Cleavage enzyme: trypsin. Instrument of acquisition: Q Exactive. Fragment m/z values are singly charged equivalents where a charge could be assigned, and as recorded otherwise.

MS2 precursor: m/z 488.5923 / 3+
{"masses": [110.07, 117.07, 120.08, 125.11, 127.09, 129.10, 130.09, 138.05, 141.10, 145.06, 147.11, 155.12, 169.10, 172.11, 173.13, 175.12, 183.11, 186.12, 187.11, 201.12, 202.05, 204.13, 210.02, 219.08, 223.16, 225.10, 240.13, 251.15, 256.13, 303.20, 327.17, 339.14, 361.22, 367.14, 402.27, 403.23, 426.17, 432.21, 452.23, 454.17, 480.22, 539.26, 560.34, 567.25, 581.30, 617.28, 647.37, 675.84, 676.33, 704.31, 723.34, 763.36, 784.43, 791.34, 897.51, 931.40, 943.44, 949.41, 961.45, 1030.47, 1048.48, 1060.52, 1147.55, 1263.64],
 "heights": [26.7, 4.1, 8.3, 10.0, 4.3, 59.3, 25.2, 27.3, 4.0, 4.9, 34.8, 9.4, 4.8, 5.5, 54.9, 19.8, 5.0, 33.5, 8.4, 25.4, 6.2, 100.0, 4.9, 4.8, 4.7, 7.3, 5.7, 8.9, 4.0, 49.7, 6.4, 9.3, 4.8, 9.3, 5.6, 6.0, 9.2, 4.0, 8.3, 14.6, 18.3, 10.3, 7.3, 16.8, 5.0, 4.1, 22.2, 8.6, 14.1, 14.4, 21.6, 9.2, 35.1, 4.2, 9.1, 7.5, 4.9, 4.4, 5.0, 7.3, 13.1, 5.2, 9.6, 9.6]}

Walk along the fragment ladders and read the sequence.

Neutral mass 1462.755 Da (precursor m/z 488.5923, 3+).

Reading from the C-terminal end, the y series starts at water plus a proton (19.018):
y1 147.11: +128.09 = K
y2 204.13: +57.02 = G
y3 303.20: +99.07 = V
y4 402.27: +99.07 = V
y6 560.34: +158.07 = possibly A + S, or G + T
y7 647.37: +87.03 = S
y8 784.43: +137.06 = H
y9 897.51: +113.08 = L/I
y? 1263.64: +366.13 = an unassigned stretch
The gap from the last y ion to the whole peptide (MH+) is 200.12, which corresponds to possibly L/I + S, or T + V

b-ion series, N-terminus onward, starting at 1.007 (a proton):
b2 201.12: +200.11 = possibly L/I + S, or T + V
b? 567.25: +366.13 = an unassigned stretch
b? 961.45: +394.20 = an unassigned stretch

Joining the ladders at b 961.45 and y 560.34: 57.02 = G
Joining the ladders at b 961.45 and y 402.27: 101.05 = T

Partial sequence: <gap 200.11><gap 366.13>LHSGTVVGK. Mass does not tell L from I, so L stands for either.

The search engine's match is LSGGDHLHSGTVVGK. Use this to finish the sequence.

200.11: LS, 200.116 by calculation
366.13: GGDH, 366.129 by calculation
The whole peptide comes to 1462.753 Da, against 1462.755 measured.

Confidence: 0.99
Peak identities:
| m/z | ion |
|---|---|
| 147.11 | y1 |
| 204.13 | y2 |
| 303.20 | y3 |
| 402.27 | y4 |
| 560.34 | y6 |
| 647.37 | y7 |
| 784.43 | y8 |
| 897.51 | y9 |
| 1263.64 | y13 |
| 675.84 | y14++ |
| 201.12 | b2 |
| 567.25 | b6 |
| 961.45 | b10 |
| 129.10 | y1-H2O |
| 130.09 | y1-NH3 |
| 186.12 | y2-H2O |
| 187.11 | y2-NH3 |
| 183.11 | b2-H2O |
| 240.13 | b3-H2O |
| 943.44 | b10-H2O |
| 173.13 | a2 |
| 539.26 | a6 |
| 117.07 | internal SG-CO |
| 145.06 | internal SG |
| 223.16 | internal HL-CO |
| 225.10 | internal HS |
| 251.15 | internal HL |
| 367.14 | internal GGDH |
| 110.07 | Imm-H |